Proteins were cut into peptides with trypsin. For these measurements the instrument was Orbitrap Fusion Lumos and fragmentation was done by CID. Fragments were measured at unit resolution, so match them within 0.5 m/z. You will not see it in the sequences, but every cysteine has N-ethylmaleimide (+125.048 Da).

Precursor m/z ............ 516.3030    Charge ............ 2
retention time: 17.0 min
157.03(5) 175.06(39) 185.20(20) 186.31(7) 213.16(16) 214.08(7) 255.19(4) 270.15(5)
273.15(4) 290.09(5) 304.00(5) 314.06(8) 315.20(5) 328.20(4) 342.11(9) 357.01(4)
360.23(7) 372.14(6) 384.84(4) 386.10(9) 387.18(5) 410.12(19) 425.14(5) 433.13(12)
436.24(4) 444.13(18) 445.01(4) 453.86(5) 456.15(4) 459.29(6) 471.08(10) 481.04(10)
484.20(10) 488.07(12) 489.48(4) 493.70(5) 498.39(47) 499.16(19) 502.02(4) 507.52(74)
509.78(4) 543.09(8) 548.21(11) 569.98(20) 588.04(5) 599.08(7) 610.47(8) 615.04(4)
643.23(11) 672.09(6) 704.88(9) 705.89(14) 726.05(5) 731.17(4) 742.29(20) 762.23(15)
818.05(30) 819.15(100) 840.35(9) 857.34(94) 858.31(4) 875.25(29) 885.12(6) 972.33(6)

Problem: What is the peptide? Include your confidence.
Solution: RIYPIVDR
ID confidence: very high
Lower-ranked matches: none

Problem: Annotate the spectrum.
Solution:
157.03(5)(y1-H2O+) 175.06(39)(y1+) 185.20(20)(unassigned) 186.31(7)(unassigned) 213.16(16)(unassigned) 214.08(7)(unassigned) 255.19(4)(unassigned) 270.15(5)(b2+)
273.15(4)(unassigned) 290.09(5)(y2+) 304.00(5)(unassigned) 314.06(8)(unassigned) 315.20(5)(unassigned) 328.20(4)(unassigned) 342.11(9)(unassigned) 357.01(4)(unassigned)
360.23(7)(unassigned) 372.14(6)(unassigned) 384.84(4)(unassigned) 386.10(9)(unassigned) 387.18(5)(unassigned) 410.12(19)(unassigned) 425.14(5)(unassigned) 433.13(12)(b3+)
436.24(4)(unassigned) 444.13(18)(unassigned) 445.01(4)(unassigned) 453.86(5)(unassigned) 456.15(4)(unassigned) 459.29(6)(unassigned) 471.08(10)(unassigned) 481.04(10)(unassigned)
484.20(10)(y4-H2O+) 488.07(12)(unassigned) 489.48(4)(unassigned) 493.70(5)(unassigned) 498.39(47)(unassigned) 499.16(19)(unassigned) 502.02(4)(unassigned) 507.52(74)(precursor-H2O++)
509.78(4)(unassigned) 543.09(8)(unassigned) 548.21(11)(unassigned) 569.98(20)(unassigned) 588.04(5)(unassigned) 599.08(7)(unassigned) 610.47(8)(unassigned) 615.04(4)(unassigned)
643.23(11)(b5+) 672.09(6)(unassigned) 704.88(9)(unassigned) 705.89(14)(unassigned) 726.05(5)(unassigned) 731.17(4)(unassigned) 742.29(20)(b6+) 762.23(15)(y6+)
818.05(30)(unassigned) 819.15(100)(unassigned) 840.35(9)(b7-NH3+) 857.34(94)(b7+) 858.31(4)(unassigned) 875.25(29)(y7+) 885.12(6)(unassigned) 972.33(6)(unassigned)

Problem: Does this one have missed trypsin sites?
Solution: Missed after R1; count 1.

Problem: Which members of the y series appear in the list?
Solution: y1, y2, y6 and y7.

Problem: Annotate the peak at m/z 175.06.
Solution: m/z 175.06 is identified as y1+, representing the last residue (R), charge 1+.